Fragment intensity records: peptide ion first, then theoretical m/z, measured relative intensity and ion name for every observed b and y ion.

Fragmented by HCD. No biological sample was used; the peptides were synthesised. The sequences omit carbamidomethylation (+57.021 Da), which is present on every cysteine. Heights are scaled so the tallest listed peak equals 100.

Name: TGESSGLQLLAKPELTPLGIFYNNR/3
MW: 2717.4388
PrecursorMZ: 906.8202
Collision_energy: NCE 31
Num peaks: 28
159.076 39 b2
175.119 15 y1
288.119 37 b3
375.151 12 b4
403.205 5 y3
462.183 6 b5
547.293 45 y9^2
566.268 23 y4
597.817 8 y10^2
632.289 10 b7
713.337 50 y5
760.347 17 b8
767.407 7 y13^2
813.441 7 b16^2
826.421 18 y6
831.454 14 y14^2
866.973 6 y15^2
873.431 12 b9
883.442 65 y7
980.057 6 y17^2
986.515 12 b10
996.526 13 y8
1057.552 11 b11
1093.579 100 y9
1194.627 23 y10
1436.753 11 y12
1533.806 32 y13
1625.875 6 b16

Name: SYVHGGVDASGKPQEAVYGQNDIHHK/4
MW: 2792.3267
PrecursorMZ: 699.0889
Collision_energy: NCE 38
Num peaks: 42
147.113 40 y1
211.119 3 y3^2
251.103 69 b2
267.661 8 y4^2
284.172 100 y2
325.174 3 y5^2
350.171 6 b3
350.674 3 b7^2
382.196 5 y6^2
408.188 11 b8^2
419.207 3 b13^3
421.231 87 y3
474.736 12 y8^2
487.222 55 b10^2
487.230 55 b4
534.315 34 y4
544.251 24 b5
545.934 3 y14^3
556.268 11 y9^2
601.273 27 b6
628.307 12 b13^2
649.342 26 y5
660.329 6 y18^3
692.336 6 b14^2
700.341 63 b7
756.857 18 b15^2
763.385 48 y6
769.871 6 y13^2
792.376 23 b16^2
815.368 47 b8
818.397 15 y14^2
837.395 4 b24^3
841.910 12 b17^2
886.405 27 b9
891.443 8 y7
948.465 49 y8
973.437 14 b10
1030.459 21 b11
1047.504 23 y19^2
1111.528 38 y9
1158.554 17 b12
1210.596 8 y10

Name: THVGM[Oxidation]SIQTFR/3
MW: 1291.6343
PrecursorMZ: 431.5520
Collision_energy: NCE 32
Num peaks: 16
175.119 31 y1
239.114 23 b2
271.623 6 b5^2
276.150 1 y4^2
315.139 4 b6^2
322.187 8 y2
338.182 15 b3
395.204 14 b4
423.235 26 y3
478.237 3 y8^2
542.239 20 b5
551.294 100 y4
629.271 25 b6
664.378 3 y5
742.355 1 b7
751.410 2 y6

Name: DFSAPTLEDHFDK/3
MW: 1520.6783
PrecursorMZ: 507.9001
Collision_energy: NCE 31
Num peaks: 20
147.113 6 y1
262.140 5 y2
263.103 17 b2
273.637 1 y4^2
331.151 1 y5^2
350.135 4 b3
395.672 1 y6^2
409.208 6 y3
452.214 2 y7^2
502.738 6 y8^2
546.267 11 y4
551.264 100 y9^2
586.783 8 y10^2
630.299 4 y11^2
661.294 8 y5
790.337 15 y6
903.421 23 y7
1004.468 23 y8
1101.521 12 y9
1113.485 1 b10

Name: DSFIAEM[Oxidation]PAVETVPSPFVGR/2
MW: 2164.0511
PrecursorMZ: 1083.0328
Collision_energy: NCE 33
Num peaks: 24
175.119 6 y1
203.066 3 b2
232.140 15 y2
331.209 5 y3
350.135 29 b3
463.219 16 b4
478.277 1 y4
534.256 11 b5
575.330 16 y5
662.362 5 y6
663.298 12 b6
678.370 2 y13^2
751.887 1 y14^2
759.415 100 y7
810.334 6 b7
858.483 12 y8
959.531 20 y9
978.424 1 b9
1077.492 1 b10
1088.573 27 y10
1187.642 11 y11
1258.679 5 y12
1355.732 48 y13
1502.767 1 y14

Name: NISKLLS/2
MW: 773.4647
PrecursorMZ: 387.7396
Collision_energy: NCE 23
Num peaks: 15
106.050 5 y1
219.134 4 y2
228.134 19 b2
274.176 1 y5^2
278.676 1 b5^2
315.166 2 b3
330.718 5 y6^2
332.218 3 y3
335.218 1 b6^2
443.261 3 b4
460.313 8 y4
547.345 100 y5
556.345 11 b5
660.429 6 y6
669.429 6 b6

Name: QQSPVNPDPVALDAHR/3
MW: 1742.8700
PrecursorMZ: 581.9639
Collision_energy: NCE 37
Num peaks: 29
175.119 24 y1
192.111 1 y3^2
249.625 1 y4^2
257.124 10 b2
306.167 2 y5^2
312.178 8 y2
341.685 2 y6^2
344.156 9 b3
383.215 46 y3
391.219 2 y7^2
439.746 23 y8^2
441.209 2 b4
497.259 2 y9^2
498.242 24 y4
540.278 7 b5
545.786 3 y10^2
602.807 1 y11^2
611.326 25 y5
654.321 13 b6
682.363 74 y6
744.384 1 y14^2
751.373 1 b7
781.432 18 y7
866.400 3 b8
878.484 100 y8
993.511 5 y9
1090.564 10 y10
1204.607 2 y11
1303.675 1 y12

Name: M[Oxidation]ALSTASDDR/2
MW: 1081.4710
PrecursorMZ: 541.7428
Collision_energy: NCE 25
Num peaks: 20
175.119 3 y1
219.080 54 b2
290.146 11 y2
332.164 53 b3
332.648 1 y6^2
376.164 1 y7^2
405.173 3 y3
419.196 8 b4
432.707 1 y8^2
492.205 13 y4
520.244 2 b5
563.242 19 y5
591.281 2 b6
664.290 28 y6
678.313 1 b7
751.322 100 y7
793.340 2 b8
864.406 49 y8
908.367 1 b9
935.443 7 y9

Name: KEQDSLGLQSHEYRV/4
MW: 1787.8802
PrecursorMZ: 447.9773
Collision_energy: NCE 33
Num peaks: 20
118.086 100 y1
219.129 12 y3^2
235.122 10 y5^3
258.145 12 b2
274.187 8 y2
294.635 5 b5^2
352.180 16 y5^2
386.203 16 b3
395.696 12 y6^2
437.251 20 y3
459.725 16 y7^2
501.230 19 b4
516.267 14 y8^2
544.778 87 y9^2
566.293 21 y4
588.262 35 b5
601.320 13 y10^2
703.352 23 y5
790.384 37 y6
918.443 12 y7

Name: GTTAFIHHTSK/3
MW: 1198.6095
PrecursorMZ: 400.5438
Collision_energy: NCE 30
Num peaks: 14
147.113 89 y1
159.076 68 b2
234.145 27 y2
236.629 29 y4^2
305.159 36 y5^2
335.193 27 y3
361.701 34 y6^2
435.235 100 y7^2
470.754 92 y8^2
472.251 80 y4
521.277 86 y9^2
609.310 89 y5
722.394 60 y6
869.463 43 y7

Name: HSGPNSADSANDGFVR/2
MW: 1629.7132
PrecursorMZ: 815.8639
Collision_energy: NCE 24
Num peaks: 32
175.119 12 y1
225.098 100 b2
274.187 2 y2
282.120 13 b3
478.277 60 y4
493.215 5 b5
580.247 4 b6
593.304 3 y5
605.740 2 b13^2
651.284 6 b7
675.308 12 y13^2
679.274 2 b14^2
703.818 35 y14^2
707.347 6 y6
747.334 43 y15^2
766.311 35 b8
778.384 5 y7
853.344 2 b9
865.416 44 y8
924.381 3 b10
980.443 14 y9
1038.424 2 b11
1051.480 12 y10
1138.512 9 y11
1153.450 35 b12
1210.472 2 b13
1252.555 3 y12
1349.608 14 y13
1357.540 3 b14
1406.630 72 y14
1456.609 6 b15
1493.661 18 y15

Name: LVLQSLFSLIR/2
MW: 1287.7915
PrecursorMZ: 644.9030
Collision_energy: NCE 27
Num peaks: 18
175.119 11 y1
213.160 83 b2
288.203 6 y2
326.244 17 b3
401.287 5 y3
454.302 8 b4
482.285 9 y8^2
488.319 17 y4
538.827 39 y9^2
541.334 7 b5
588.361 3 y10^2
635.388 64 y5
654.419 5 b6
748.472 39 y6
835.504 100 y7
963.562 53 y8
1076.646 81 y9
1175.715 2 y10

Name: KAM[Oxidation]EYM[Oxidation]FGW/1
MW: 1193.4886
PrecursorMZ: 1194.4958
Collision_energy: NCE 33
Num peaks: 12
200.139 15 b2
205.097 38 y1
262.119 31 y2
347.175 59 b3
409.187 45 y3
476.217 66 b4
556.222 19 y4
639.281 100 b5
719.286 13 y5
786.316 34 b6
933.384 23 b7
990.406 18 b8

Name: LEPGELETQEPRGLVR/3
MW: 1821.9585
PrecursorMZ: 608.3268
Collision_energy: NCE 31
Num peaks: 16
175.119 5 y1
243.134 14 b2
349.227 14 y6^2
397.208 4 b4
413.748 1 y7^2
444.293 1 y4
477.778 3 y8^2
526.251 3 b5
528.301 41 y9^2
592.823 26 y10^2
649.365 37 y11^2
697.447 4 y6
713.886 21 y12^2
742.397 72 y13^2
790.923 100 y14^2
855.444 2 y15^2